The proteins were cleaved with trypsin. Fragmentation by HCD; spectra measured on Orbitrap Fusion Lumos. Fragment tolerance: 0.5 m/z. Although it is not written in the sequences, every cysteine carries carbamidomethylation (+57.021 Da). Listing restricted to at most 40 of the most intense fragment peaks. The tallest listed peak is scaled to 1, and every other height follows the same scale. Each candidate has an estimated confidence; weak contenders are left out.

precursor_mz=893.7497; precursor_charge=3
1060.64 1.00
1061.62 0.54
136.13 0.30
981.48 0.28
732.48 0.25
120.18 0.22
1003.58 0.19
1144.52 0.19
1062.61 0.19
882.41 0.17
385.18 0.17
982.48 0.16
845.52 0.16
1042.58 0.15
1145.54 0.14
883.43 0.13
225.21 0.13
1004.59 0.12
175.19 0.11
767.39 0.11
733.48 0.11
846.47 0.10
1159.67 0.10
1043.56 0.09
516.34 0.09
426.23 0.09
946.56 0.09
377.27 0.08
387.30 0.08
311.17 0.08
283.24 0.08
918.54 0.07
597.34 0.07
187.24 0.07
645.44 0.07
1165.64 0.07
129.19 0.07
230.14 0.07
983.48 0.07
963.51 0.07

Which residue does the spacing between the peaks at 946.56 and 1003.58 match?
The two peaks differ by 57.02; this matches glycine (G), residue mass 57.02.

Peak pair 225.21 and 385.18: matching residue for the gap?
A difference of 159.97 is observed; it matches cysteine (C) with carbamidomethylation, residue mass 160.03.

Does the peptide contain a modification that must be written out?
Nope.

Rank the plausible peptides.
SHCPDGIDVYFDNVGGTISEEVIR (99%)

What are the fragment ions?
120.18 → Imm-F
136.13 → Imm-Y
175.19 → y1
225.21 → b2
385.18 → b3
387.30 → y3
516.34 → y4
597.34 → b5
645.44 → y5
732.48 → y6
733.48 → y6 iso1
767.39 → b7
845.52 → y7
846.47 → y7 iso1
882.41 → b8
946.56 → y8
963.51 → b9-18
981.48 → b9
982.48 → b9 iso1
1003.58 → y9
1004.59 → y9 iso1
1060.64 → y10
1061.62 → y10 iso1
1144.52 → b10
1145.54 → b10 iso1
1159.67 → y11

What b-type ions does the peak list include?
b2, b3, b5, b7, b8, b9 and b10.

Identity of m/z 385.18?
m/z 385.18 represents b3, namely the first 3 residues (SHC), charge 1+.

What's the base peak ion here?
You are looking at y10 at m/z 1060.64, which corresponds to the last 10 residues (GGTISEEVIR), charge 1+.

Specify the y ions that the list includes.
y1, y3, y4, y5, y6, y7, y8, y9, y10 and y11.